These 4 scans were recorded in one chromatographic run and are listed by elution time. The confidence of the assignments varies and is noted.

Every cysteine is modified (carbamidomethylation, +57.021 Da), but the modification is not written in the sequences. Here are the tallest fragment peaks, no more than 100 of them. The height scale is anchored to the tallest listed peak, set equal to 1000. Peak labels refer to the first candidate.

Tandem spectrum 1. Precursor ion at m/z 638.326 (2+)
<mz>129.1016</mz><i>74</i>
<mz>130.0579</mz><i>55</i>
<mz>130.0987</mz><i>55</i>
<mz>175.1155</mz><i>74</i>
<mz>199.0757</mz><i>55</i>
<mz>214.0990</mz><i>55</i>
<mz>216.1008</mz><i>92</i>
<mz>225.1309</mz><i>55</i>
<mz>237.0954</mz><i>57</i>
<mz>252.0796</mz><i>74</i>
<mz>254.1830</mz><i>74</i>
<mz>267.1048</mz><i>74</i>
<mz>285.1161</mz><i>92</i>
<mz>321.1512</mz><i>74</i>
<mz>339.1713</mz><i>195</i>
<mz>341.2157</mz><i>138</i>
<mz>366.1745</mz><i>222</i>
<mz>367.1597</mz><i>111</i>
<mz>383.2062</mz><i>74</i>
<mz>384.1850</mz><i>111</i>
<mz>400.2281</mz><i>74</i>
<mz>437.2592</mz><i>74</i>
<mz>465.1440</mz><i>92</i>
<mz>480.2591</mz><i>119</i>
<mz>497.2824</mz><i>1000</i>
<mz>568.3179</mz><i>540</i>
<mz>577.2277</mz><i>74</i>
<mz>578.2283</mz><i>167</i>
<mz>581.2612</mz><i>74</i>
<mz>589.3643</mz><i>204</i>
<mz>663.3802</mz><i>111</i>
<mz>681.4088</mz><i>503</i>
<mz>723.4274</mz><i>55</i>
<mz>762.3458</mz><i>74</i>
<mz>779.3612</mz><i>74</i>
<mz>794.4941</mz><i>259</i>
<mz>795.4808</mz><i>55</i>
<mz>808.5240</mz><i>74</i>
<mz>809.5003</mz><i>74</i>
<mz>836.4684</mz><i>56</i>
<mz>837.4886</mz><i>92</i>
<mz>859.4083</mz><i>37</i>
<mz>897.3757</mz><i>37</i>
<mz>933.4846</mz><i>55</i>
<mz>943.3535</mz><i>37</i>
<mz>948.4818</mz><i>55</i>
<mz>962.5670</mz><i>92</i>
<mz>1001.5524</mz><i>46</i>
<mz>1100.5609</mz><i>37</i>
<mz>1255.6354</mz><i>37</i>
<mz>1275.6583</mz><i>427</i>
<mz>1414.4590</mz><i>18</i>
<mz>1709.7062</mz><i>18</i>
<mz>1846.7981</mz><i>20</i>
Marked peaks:
mz,ion
175.1155,y1
216.1008,b2
285.1161,b3-H3PO4
383.2062,y3-NH3
384.1850,b4-H3PO4
400.2281,y3
465.1440,b4-NH3
480.2591,y4-NH3
497.2824,y4
568.3179,y5
577.2277,b5-H2O
578.2283,b5-NH3
681.4088,y6
762.3458,b7-NH3
779.3612,b7
794.4941,y7
859.4083,b8-NH3
962.5670,y9-H3PO4
Peptide candidates: {"QSS(ph)VLLAPPQR": "98%"}
Formula: C52H91N16O19P
Matched intensity: 54%
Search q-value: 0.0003
Residues the ladder does not order: Q1-S2, S3-V4, P9-Q10

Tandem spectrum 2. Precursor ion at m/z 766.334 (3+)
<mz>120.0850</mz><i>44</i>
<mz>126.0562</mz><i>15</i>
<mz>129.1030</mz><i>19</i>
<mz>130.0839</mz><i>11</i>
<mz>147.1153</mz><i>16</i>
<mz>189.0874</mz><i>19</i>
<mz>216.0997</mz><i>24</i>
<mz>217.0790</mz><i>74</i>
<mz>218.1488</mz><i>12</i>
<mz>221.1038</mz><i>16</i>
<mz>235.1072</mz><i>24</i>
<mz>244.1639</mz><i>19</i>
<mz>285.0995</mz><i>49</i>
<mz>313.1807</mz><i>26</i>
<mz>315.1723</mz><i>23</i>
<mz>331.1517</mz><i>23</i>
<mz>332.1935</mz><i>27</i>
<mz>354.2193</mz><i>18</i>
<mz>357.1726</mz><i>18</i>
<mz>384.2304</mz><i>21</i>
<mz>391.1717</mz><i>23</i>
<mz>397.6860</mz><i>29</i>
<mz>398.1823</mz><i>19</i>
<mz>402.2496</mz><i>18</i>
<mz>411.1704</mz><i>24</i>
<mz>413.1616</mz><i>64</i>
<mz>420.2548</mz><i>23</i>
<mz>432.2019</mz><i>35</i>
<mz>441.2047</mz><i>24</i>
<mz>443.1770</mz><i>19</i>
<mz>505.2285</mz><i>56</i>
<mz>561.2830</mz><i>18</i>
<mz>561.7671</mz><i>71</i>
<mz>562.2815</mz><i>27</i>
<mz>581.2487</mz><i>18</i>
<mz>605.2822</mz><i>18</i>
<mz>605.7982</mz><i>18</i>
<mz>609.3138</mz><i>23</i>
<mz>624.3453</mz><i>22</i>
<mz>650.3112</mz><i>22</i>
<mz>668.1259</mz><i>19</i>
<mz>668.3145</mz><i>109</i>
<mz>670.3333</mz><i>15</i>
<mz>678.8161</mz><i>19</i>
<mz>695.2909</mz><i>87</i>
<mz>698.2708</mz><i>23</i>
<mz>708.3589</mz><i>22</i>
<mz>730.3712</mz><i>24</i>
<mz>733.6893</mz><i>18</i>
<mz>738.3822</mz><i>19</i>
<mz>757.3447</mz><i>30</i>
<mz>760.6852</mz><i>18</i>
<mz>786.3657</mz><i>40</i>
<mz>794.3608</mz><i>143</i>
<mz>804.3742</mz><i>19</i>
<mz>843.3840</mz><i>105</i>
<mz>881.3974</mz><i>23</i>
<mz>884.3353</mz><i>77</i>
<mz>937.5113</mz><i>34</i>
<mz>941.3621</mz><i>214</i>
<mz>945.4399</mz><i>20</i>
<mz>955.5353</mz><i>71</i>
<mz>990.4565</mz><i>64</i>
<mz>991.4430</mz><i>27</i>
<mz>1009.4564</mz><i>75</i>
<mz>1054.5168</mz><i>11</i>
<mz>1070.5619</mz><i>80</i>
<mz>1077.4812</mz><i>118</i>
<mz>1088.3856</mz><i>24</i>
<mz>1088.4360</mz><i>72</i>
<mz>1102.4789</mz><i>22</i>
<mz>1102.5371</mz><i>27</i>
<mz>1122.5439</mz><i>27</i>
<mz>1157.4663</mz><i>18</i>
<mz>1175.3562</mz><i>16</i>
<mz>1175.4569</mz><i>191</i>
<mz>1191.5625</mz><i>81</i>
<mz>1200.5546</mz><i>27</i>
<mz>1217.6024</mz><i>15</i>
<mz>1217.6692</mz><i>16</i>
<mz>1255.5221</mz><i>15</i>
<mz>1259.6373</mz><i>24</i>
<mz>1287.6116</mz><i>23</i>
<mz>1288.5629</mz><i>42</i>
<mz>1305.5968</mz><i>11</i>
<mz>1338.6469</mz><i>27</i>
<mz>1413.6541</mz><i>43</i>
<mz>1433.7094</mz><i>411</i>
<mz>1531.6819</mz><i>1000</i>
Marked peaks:
mz,ion
129.1030,y1-H2O
130.0839,y1-NH3
147.1153,y1
216.0997,internal SQ
221.1038,b2-CH4SO
235.1072,internal SF
244.1639,y2
285.0995,b2
384.2304,y4-H3PO4
397.6860,b8²⁺
411.1704,y3
413.1616,b3
432.2019,b9-H2O²⁺
441.2047,b9²⁺
505.2285,b10²⁺
561.7671,b11²⁺
581.2487,b5
605.2822,b12²⁺
678.8161,b13²⁺
695.2909,b7
698.2708,y6
733.6893,parent-H3PO4³⁺
786.3657,y8-H3PO4
794.3608,b8
843.3840,y9-H3PO4
881.3974,b9
884.3353,y8
941.3621,y9
990.4565,y10-H3PO4
991.4430,b10-H2O
1009.4564,b10
1077.4812,y11-H3PO4
1088.4360,y10
1122.5439,b11
1157.4663,y11-H2O
1175.4569,y11
1191.5625,b12-H2O
1288.5629,y12
1338.6469,b13-H2O
1413.6541,b14
Peptide candidates: {"M(ox)HQPAGGVSQISFGGEESAS(ph)PK": "95%"}
Formula: C93H146N27O37PS
Matched intensity: 44%
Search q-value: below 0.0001
Residues the ladder does not order: M1-H2, P4-A5, G15-E16, E17-A19

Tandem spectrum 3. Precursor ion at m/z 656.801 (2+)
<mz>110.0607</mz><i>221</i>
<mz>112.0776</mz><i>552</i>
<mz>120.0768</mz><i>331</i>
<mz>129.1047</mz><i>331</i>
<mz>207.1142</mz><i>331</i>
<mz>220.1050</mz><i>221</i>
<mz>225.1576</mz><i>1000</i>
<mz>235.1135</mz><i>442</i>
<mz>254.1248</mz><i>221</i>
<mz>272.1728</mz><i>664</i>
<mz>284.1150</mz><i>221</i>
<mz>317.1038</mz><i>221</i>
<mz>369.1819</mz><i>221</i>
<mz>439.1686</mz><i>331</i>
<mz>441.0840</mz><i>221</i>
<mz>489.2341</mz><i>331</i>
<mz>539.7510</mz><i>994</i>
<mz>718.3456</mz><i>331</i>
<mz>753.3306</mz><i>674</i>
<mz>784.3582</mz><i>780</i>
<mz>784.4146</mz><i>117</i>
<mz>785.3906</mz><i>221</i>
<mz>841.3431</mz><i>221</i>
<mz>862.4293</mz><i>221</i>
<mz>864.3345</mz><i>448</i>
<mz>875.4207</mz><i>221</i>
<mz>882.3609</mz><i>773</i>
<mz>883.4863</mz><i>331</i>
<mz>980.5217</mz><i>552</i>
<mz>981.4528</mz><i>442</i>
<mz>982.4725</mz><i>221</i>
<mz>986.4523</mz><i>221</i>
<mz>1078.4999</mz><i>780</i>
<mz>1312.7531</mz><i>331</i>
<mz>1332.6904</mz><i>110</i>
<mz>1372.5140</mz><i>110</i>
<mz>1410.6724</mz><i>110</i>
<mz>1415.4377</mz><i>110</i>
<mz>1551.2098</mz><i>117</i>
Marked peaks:
mz,ion
207.1142,a2
272.1728,y2
439.1686,y3
539.7510,y9²⁺
753.3306,y6
882.3609,y7
980.5217,y9-H3PO4
981.4528,y8
1078.4999,y9
Peptide candidates: {"SFPVESINS(ph)PR": "98%"}
Formula: C54H86N15O21P
Matched intensity: 39%
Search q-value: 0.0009
Residues the ladder does not order: S1-F2, S6-N8, P10-R11

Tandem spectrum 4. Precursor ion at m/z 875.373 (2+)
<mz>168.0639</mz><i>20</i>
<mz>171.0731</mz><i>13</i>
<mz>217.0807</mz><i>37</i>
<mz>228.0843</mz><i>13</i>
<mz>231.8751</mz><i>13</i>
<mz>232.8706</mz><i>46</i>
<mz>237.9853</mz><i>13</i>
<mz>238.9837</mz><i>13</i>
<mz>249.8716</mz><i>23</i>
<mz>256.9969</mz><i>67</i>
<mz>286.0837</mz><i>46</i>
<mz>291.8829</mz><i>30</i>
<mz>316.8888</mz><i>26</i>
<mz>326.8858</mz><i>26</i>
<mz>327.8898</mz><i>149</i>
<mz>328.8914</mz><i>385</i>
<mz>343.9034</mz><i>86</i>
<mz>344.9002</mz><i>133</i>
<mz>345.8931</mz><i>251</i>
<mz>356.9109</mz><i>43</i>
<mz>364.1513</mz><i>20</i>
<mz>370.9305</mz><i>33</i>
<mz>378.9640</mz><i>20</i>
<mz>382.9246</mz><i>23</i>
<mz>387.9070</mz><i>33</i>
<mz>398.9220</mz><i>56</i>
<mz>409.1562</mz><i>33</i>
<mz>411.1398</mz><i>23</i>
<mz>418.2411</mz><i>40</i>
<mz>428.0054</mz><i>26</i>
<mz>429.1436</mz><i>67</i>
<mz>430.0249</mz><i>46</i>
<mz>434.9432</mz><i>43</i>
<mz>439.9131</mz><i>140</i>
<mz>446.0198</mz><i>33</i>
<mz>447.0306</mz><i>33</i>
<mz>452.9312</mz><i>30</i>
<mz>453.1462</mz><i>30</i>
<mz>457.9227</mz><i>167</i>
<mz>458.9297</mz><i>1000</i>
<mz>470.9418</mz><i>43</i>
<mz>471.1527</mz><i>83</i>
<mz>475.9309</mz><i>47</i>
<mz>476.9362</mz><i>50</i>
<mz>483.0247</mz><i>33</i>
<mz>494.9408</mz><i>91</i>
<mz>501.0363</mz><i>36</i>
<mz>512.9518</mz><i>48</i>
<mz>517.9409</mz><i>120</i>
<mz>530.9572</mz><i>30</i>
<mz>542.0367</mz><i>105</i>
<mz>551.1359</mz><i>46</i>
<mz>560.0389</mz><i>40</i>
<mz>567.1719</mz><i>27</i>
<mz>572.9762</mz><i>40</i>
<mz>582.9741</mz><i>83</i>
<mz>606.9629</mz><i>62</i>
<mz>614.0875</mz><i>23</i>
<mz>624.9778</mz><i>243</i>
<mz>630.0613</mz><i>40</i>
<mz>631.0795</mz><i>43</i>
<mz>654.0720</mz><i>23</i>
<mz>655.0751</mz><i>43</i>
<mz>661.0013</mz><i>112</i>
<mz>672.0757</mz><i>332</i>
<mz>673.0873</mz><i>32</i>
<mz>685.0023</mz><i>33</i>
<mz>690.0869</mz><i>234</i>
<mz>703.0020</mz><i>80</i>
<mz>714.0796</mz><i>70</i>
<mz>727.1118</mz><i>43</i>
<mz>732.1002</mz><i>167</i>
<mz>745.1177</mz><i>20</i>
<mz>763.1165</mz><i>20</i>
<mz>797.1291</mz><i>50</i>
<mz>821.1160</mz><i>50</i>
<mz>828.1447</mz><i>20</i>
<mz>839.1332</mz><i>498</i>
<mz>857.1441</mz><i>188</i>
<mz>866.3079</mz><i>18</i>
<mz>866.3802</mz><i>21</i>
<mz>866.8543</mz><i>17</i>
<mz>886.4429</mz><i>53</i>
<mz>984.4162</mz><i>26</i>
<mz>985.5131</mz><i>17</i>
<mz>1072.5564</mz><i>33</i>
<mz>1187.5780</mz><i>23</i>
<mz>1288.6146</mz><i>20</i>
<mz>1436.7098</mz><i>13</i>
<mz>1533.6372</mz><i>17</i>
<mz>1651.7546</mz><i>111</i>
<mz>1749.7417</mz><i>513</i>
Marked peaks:
mz,ion
217.0807,b2
364.1513,b3
866.3802,parent-H2O²⁺
866.8543,parent-NH3²⁺
886.4429,y8-H3PO4
984.4162,y8
985.5131,y9-H3PO4
1072.5564,y10-H3PO4
1187.5780,y11-H3PO4
1288.6146,y12-H3PO4
1533.6372,y13
1749.7417,parent
Peptide candidates: {"SEFTDSVFEHSGS(ph)LK": "45%", "SEFTDSVFEHS(ph)GSLK": "40%"}

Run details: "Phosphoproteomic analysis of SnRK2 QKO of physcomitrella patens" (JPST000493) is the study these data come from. Recorded for this sample: organism: Physcomitrella patens. The sample was digested using trypsin. The data come from TripleTOF 5600.